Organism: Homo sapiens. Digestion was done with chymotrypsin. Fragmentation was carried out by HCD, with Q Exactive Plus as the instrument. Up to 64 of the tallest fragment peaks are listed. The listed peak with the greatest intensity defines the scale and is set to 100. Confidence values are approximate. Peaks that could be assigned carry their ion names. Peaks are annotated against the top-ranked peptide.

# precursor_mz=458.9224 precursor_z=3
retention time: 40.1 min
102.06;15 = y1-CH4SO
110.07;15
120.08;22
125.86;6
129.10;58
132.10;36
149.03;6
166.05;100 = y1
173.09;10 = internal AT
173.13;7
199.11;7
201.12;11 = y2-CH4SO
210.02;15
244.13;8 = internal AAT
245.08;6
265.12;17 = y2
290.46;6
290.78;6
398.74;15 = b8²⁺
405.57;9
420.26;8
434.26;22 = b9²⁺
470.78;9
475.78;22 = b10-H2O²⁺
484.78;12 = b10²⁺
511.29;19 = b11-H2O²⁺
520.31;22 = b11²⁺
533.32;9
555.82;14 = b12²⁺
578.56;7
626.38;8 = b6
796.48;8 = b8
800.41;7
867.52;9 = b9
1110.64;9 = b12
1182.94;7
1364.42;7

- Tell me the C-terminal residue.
  Methionine [M].

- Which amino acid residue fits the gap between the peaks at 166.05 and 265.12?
  That is a gap of 99.07, so it matches valine (V) (residue mass 99.07).

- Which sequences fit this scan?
  GKRGLNVAATAAVM[+15.9949], almost certain

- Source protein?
  Receptor expression-enhancing protein 1 (REEP1, Q9H902), residues 122 to 135.

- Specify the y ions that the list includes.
  y1 and y2.